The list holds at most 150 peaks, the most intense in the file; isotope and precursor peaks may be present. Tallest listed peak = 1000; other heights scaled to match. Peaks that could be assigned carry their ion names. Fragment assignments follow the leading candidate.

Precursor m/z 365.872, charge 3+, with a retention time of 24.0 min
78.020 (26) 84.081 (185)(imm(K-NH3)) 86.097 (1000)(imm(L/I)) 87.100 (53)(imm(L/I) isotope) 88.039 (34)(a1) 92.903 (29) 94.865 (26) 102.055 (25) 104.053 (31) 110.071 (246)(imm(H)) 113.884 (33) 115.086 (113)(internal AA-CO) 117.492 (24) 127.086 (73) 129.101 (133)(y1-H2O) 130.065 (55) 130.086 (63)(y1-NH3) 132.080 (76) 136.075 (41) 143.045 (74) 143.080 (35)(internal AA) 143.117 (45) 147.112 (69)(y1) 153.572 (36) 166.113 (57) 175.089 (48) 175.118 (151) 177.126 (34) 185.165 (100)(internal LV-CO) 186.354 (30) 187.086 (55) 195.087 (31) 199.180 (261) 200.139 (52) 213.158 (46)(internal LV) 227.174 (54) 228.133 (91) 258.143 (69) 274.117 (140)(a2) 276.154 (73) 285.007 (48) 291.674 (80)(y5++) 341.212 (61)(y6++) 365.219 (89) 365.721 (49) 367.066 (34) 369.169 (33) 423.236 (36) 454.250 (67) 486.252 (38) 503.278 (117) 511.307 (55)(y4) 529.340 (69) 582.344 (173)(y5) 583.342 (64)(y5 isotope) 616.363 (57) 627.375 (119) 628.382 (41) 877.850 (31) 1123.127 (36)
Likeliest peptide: DWLVAAHRK
Assignment confidence: 0.99
Elemental formula: C50H78N16O12
Calculated monoisotopic mass: 1094.5985 Da
Share of listed intensity explained: 52%
Protein: 2-C-methyl-D-erythritol 4-phosphate cytidylyltransferase (ispD, A0A0K2GGX3)
Species: Nitrospira moscoviensis
Measured neutral mass: 1094.594 Da

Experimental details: Sample source (organism): Nitrospira moscoviensis. Sample details: run type: fraction series; strain: M-1; genome: NZ_CP011801.1; material: cells; medium: NOB mineral salts medium with nitrite; setting: membrane bioreactor, steady state; extract: soluble protein fraction, high pH reversed-phase fractionated; fraction: high pH fraction 5. Proteolysis was carried out with trypsin. Note that the instrument was Q Exactive.